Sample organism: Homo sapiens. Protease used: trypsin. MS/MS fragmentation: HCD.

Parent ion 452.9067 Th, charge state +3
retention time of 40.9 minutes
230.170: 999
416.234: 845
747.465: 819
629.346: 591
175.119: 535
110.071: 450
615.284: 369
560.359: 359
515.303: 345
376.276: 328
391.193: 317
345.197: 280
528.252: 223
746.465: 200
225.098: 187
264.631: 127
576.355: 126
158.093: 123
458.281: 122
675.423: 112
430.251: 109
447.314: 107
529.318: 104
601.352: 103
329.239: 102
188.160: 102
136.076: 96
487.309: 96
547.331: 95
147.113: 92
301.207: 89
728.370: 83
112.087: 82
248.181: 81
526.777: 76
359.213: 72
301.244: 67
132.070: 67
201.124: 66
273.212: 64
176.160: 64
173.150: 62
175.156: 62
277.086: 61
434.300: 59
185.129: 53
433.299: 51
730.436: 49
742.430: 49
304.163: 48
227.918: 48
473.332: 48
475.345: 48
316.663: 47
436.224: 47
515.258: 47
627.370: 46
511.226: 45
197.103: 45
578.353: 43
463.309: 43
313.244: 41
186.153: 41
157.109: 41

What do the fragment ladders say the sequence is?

The neutral mass calculated from the precursor m/z 452.9067 and charge 3+ is 1355.698 Da.

y series read C-terminus first; origin at water plus a proton (19.018):
y1 175.119: +156.101 = R
y2 304.163: +129.044 = E
y3 391.193: +87.030 = S
y4 528.252: +137.059 = H
y5 615.284: +87.032 = S
y6 728.370: +113.086 = L/I
Spacing between the final y ion and MH+: 628.34 = a gap, not read here

b series, reading in from the N-terminus, initial value a proton (1.007):
b1 301.207: +300.200 = A with the terminal +229.16
b2 416.234: +115.027 = D
b3 515.303: +99.069 = V
b4 629.346: +114.043 = N
b5 742.430: +113.084 = L/I

The matching peptide is [TMT6plex]-ADVNLSHSER; 1355.700 Da is its calculated mass. These steps cannot tell L from I.

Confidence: 99%
Annotation: imm H = 110.071, imm R-NH3 = 112.087, y1-H2O = 157.109, y1-NH3 = 158.093, y1 = 175.119, int SH-CO = 197.103, int LS = 201.124, int SH = 225.098, whole tag = 230.170, y4++ = 264.631, a1 = 273.212, b1 = 301.207, y2 = 304.163, y3 = 391.193, b2 = 416.234, a3 = 487.309, y4-NH3 = 511.226, b3 = 515.303, y4 = 528.252, a4 = 601.352, y5 = 615.284, b4 = 629.346, y6 = 728.370, b5 = 742.430